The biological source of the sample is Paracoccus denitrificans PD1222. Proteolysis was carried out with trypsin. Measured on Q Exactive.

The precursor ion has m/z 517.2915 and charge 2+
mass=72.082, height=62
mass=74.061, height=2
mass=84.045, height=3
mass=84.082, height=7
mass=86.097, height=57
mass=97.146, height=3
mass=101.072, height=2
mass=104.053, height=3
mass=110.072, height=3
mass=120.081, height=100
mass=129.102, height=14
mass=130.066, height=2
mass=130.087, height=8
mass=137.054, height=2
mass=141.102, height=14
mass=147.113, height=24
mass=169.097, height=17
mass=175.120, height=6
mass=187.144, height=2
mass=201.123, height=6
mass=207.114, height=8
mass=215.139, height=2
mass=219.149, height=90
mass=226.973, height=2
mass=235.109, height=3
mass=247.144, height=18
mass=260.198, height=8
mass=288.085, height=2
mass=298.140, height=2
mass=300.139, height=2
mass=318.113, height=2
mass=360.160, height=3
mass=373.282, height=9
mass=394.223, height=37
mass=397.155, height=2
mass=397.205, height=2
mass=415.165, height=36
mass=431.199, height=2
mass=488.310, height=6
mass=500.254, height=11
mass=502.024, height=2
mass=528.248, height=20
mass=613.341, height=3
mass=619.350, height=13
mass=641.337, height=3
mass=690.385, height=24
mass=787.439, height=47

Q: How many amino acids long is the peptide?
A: It has 9 residues.

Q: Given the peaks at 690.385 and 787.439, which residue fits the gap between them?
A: The match is proline (P): gap 97.054, residue mass 97.053.

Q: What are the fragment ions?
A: 147.113 [y1+ +K], 260.198 [y2+ +L], 373.282 [y3+ +I], 488.310 [y4+ +D], 619.350 [y5+ +M], 690.385 [y6+ +A], 787.439 [y7+ +P], 394.223 [y7++], 247.144 [b2+ +VF], 129.102 [y1-H2O+], 130.087 [y1-NH3+], 219.149 [a2+], 141.102 [internal PA-CO], 169.097 [internal PA], 300.139 [internal PAM], 318.113 [internal AMD], 360.160 [internal MDI], 415.165 [internal PAMD], 431.199 [internal AMDI], 528.248 [internal PAMDI], 641.337 [internal PAMDIL], 72.082 [immonium V], 84.082 [immonium K-NH3], 86.097 [immonium L/I], 104.053 [immonium M], 120.081 [immonium F]

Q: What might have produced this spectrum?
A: VFPAMDILK
Estimated confidence: confident, 99%

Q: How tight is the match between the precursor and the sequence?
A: That is an error of +0.6 ppm, since the calculated m/z is 517.2912.